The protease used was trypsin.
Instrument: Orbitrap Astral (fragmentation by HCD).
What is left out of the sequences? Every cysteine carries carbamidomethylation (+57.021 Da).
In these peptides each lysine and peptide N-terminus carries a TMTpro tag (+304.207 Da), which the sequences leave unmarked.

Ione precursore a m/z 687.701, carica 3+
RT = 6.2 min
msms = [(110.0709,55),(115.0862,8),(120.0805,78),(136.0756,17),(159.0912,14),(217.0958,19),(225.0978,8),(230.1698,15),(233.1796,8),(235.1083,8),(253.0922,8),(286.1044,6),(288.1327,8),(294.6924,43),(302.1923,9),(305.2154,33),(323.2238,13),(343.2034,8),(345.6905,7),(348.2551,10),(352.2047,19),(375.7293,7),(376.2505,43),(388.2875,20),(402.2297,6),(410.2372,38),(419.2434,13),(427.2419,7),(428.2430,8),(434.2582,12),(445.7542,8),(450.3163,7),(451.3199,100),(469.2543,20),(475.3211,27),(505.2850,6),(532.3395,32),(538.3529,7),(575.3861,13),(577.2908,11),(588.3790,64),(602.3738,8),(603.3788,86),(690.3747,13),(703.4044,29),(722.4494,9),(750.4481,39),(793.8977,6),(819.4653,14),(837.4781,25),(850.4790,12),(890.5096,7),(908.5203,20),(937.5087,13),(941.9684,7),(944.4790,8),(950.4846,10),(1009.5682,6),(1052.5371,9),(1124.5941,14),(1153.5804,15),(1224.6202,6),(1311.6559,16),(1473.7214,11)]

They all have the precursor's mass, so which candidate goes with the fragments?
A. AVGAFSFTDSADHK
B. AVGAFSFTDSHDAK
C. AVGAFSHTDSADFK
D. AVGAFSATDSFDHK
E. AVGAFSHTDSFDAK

D (AVGAFSATDSFDHK).

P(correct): 99%
Interpreted peaks: 110.0709: Imm-H, 120.0805: Imm-F, 217.0958: internal FS-H2O, 225.0978: internal DH-CO, 235.1083: internal FS, 253.0922: internal DH, 294.6924: y2++, 305.2154: intact tag, 343.2034: y3-H2O++, 348.2551: a1, 352.2047: y3++, 376.2505: b1, 451.3199: y1, 469.2543: y5++, 475.3211: b2, 532.3395: b3, 575.3861: a4, 577.2908: y7++, 588.3790: y2, 603.3788: b4, 703.4044: y3, 722.4494: a5, 750.4481: b5, 793.8977: y12++, 819.4653: b6-H2O, 837.4781: b6, 850.4790: y4, 890.5096: b7-H2O, 908.5203: b7, 937.5087: y5, 1009.5682: b8, 1052.5371: y6, 1124.5941: b9, 1153.5804: y7, 1224.6202: y8, 1311.6559: y9, 1473.7214: b12